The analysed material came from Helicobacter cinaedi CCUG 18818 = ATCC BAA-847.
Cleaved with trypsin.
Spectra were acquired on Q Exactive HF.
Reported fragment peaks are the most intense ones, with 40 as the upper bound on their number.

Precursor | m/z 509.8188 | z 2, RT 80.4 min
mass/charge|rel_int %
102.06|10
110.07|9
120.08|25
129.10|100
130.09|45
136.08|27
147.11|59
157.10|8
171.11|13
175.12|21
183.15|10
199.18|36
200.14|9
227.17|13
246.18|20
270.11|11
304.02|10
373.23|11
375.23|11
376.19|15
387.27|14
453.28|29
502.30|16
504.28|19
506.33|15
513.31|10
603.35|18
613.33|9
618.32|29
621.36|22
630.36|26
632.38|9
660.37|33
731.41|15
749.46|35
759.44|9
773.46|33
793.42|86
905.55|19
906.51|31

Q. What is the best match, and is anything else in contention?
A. LGVKDFLVK
Est. probability: 99%

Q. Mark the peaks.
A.
120.08 imm F
129.10 y1-18
130.09 y1-17
147.11 y1
157.10 int. GV
171.11 b2
246.18 y2
375.23 y6^2+
376.19 int. DFL
453.28 y8^2+
504.28 int. KDFL
506.33 y4
513.31 b5
603.35 y5-18
621.36 y5
632.38 a6
660.37 b6
749.46 y6
773.46 b7
905.55 y8
Likely also present: ILYQDLVR (2+), giving y1 175.12, b2 227.17, y3 387.27, y4 502.30, y5 630.36, y6 793.42